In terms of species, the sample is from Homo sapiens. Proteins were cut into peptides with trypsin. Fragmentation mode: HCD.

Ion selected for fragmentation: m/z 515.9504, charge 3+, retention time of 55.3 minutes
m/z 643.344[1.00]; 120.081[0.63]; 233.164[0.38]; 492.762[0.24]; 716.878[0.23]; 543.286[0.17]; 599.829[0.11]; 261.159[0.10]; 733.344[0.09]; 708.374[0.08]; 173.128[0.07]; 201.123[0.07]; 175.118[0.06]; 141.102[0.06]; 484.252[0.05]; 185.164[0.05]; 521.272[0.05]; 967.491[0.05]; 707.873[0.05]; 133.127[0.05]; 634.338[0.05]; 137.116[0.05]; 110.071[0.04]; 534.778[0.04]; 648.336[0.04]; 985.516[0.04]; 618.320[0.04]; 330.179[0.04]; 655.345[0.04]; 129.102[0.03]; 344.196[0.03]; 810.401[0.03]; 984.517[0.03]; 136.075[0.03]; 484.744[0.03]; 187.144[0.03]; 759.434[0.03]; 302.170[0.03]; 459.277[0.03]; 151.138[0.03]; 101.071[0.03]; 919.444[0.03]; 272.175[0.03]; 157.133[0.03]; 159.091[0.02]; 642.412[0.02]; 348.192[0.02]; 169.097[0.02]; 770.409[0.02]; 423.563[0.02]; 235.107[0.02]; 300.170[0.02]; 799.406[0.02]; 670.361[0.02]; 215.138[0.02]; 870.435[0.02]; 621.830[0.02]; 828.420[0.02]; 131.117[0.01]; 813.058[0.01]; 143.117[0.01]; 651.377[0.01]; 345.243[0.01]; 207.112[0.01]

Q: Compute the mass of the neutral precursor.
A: (m/z − 1.00728) × 3 = 1544.829 Da.

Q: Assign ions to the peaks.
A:
m/z 175.12: y1 +R
m/z 459.28: y3 +QR
m/z 344.20: y5 2+ +VE
m/z 984.52: y8 +PAE
m/z 492.76: y8 2+
m/z 543.29: y9 2+ +T
m/z 599.83: y10 2+ +L
m/z 643.34: y11 2+ +S
m/z 716.88: y12 2+ +F
m/z 261.16: b2 +LF
m/z 348.19: b3 +S
m/z 670.36: y5-NH3
m/z 799.41: y6-NH3
m/z 870.44: y7-NH3
m/z 967.49: y8-NH3
m/z 484.25: y8-NH3 2+
m/z 534.78: y9-NH3 2+
m/z 634.34: y11-H2O 2+
m/z 707.87: y12-H2O 2+
m/z 330.18: b3-H2O
m/z 233.16: a2
m/z 141.10: internal PA-CO
m/z 169.10: internal PA
m/z 173.13: internal SL-CO
m/z 187.14: internal LT-CO
m/z 201.12: internal SL
m/z 207.11: internal FS-CO
m/z 215.14: internal LT
m/z 235.11: internal FS
m/z 302.17: internal SLT
m/z 101.07: Imm-Q
m/z 120.08: Imm-F
m/z 708.37: y12-H2O 2+ iso1
m/z 985.52: y8 iso1

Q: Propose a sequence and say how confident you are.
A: LFSLTPAEVEQRR [near certain, 99%]

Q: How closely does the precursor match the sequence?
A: Using the theoretical m/z of 515.9510, one obtains an error of -1.1 ppm.

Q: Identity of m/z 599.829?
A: Ion y10 2+ is the peak at m/z 599.829: the last 10 residues (LTPAEVEQRR), charge 2+.

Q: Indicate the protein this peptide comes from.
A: Sorting nexin-17 (SNX17, Q15036), residues 64 to 76.

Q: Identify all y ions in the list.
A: y1, y3, y5, y8, y9, y10, y11 and y12.